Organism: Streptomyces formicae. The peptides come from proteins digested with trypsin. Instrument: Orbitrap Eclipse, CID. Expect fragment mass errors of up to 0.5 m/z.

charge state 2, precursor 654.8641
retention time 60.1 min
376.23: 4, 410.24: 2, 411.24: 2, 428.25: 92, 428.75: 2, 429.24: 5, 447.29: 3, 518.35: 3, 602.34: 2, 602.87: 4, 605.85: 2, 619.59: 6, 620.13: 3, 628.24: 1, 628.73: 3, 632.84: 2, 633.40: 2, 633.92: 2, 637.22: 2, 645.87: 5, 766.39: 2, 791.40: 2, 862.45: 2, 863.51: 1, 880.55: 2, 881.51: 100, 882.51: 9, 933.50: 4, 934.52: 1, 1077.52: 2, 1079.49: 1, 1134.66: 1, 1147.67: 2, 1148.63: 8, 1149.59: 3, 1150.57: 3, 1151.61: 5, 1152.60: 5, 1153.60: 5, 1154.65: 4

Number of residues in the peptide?
Length: 10 residues.

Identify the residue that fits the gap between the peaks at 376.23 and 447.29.
The match is alanine (A): gap 71.06, residue mass 71.04.

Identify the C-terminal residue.
Residue: arginine (R).

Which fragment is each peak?
428.25 → y4
791.40 → y7
862.45 → y8
933.50 → y9
376.23 → b1
447.29 → b2
518.35 → b3
881.51 → b6
1134.66 → b9
410.24 → y4-18
411.24 → y4-17
645.87 → p-18^2
882.51 → b6 13C
934.52 → y9 13C

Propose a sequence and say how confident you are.
[+304.2071]-AAATFDPVGR (99%)

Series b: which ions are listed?
b1, b2, b3, b6 and b9.